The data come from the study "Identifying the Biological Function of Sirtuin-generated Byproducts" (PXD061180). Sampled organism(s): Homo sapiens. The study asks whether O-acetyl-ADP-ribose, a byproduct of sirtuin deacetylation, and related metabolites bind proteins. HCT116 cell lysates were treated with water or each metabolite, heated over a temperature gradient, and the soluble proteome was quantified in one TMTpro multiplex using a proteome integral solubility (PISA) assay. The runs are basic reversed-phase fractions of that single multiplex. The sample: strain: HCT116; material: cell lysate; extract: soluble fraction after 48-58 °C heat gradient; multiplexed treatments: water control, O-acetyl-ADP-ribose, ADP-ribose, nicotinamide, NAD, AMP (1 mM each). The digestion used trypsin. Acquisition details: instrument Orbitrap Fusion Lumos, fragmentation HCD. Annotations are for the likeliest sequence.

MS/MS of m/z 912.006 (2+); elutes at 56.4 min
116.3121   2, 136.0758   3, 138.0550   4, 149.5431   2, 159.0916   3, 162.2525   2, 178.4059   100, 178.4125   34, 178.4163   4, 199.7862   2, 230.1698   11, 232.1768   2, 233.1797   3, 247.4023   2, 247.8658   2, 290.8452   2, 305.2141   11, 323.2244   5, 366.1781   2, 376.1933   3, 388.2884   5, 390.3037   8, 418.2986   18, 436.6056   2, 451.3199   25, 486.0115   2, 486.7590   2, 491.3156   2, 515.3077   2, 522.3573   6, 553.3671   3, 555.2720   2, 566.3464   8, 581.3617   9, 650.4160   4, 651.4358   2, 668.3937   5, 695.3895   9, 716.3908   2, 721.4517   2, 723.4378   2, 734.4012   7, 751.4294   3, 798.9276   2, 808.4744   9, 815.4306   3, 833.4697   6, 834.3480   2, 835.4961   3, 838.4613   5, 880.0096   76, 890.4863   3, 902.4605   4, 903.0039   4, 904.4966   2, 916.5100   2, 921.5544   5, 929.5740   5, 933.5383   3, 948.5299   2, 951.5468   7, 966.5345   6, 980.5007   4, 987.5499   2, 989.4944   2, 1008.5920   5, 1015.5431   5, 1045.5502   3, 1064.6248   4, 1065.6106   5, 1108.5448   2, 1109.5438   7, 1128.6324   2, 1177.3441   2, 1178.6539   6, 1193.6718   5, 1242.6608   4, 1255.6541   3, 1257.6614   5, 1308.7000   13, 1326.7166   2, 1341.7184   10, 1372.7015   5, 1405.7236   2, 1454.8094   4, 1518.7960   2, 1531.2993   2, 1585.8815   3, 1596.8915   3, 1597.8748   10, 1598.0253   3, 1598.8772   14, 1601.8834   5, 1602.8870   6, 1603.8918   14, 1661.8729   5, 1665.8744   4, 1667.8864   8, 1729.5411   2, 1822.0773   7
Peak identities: 136.0758 = immonium Y, 305.2141 = cleaved tag, 390.3037 = a1, 418.2986 = b1, 451.3199 = y1, 553.3671 = a2, 566.3464 = y2, 581.3617 = b2, 668.3937 = b3, 695.3895 = y3, 751.4294 = b4-64, 808.4744 = y4, 815.4306 = b4, 838.4613 = b5-64, 880.0096 = precursor-64^2, 902.4605 = b5, 903.0039 = precursor-18^2, 921.5544 = y5, 951.5468 = b6-64, 987.5499 = a6, 1008.5920 = y6, 1015.5431 = b6, 1064.6248 = b7-64, 1128.6324 = b7, 1178.6539 = y8-64, 1193.6718 = b8-64, 1242.6608 = y8, 1257.6614 = b8, 1308.7000 = b9-64, 1341.7184 = y9-64, 1372.7015 = b9, 1405.7236 = y9
Suggested sequence: (tmtpro)-LYSM(ox)SLLEDK(tmtpro)
Chance of being right: 99%
Mods: a TMTpro tag on the N-terminus, oxidation on M4 and a TMTpro tag on K10
Elemental formula: C69[13C]14H137N13[15N]4O25S
Backbone bonds with an ion: 9 of 9
Species: Homo sapiens
Measured neutral mass: 1821.997 Da
Termini: one end was not made by the enzyme